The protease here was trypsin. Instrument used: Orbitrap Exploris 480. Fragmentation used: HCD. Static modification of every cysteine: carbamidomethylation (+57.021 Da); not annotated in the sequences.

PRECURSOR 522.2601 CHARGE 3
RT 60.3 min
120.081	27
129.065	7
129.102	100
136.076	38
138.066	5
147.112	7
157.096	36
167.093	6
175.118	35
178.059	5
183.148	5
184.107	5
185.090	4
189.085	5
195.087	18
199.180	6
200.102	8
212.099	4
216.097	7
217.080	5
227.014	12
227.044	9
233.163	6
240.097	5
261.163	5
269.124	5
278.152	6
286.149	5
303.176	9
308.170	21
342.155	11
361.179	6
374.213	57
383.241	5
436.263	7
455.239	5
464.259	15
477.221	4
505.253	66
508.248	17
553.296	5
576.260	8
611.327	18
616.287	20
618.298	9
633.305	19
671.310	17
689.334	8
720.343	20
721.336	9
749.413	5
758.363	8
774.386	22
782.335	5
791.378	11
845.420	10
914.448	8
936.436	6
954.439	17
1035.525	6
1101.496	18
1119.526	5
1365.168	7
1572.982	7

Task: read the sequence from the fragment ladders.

Precursor: m/z 522.2601; charge: 3+; neutral mass: 1563.758 Da.

Starting from water plus a proton (19.018), the y series reads from the C-terminus:
y1 175.118: +156.100 = R
y2 303.176: +128.058 = Q
y3 374.213: +71.037 = A
y4 505.253: +131.040 = M
y5 633.305: +128.052 = Q
y6 720.343: +87.038 = S
y7 791.378: +71.035 = A
y8 954.439: +163.061 = Y
MH+ exceeds the last y ion by 610.33, corresponding to an unread stretch

For the b series, read from the N-terminus and start from a proton (1.007):
b(n) 157.096: +156.089 = a gap, perhaps R, or G + V
b(n) 464.259: +307.163 = an unread stretch
b(n) 611.327: +147.068 = F
b(n) 774.386: +163.059 = Y
b(n) 845.420: +71.034 = A

Partial sequence: [156.089][307.163]FYASQMAQR.

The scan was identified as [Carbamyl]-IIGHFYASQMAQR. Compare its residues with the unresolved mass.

156.089: [Carbamyl]-I, 156.090 by calculation
307.163: IGH, 307.164 by calculation
Total: 1563.762 Da calculated, 1563.758 Da from the precursor.

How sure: probable, 90%
Annotated peaks: y(1) +R (175.118), y(2) +Q (303.176), y(3) +A (374.213), y(4) +M (505.253), y(5) +Q (633.305), y(6) +S (720.343), y(7) +A (791.378), y(8) +Y (954.439), b(1) +[Carbamyl]-I (157.096), b(4) +IGH (464.259), b(5) +F (611.327), b(6) +Y (774.386), b(7) +A (845.420), y(2)-NH3 (286.149), y(5)-NH3 (616.287), y(8)-H2O (936.436), b(8)-H2O (914.448), a(1) (129.102), a(4) (436.263), internal-GH-CO (167.093), internal-GH (195.087), internal-AQ (200.102), internal-SQ (216.097), internal-IGH (308.170), internal-GHF (342.155), internal-IGHF (455.239), F immonium (120.081), Y immonium (136.076)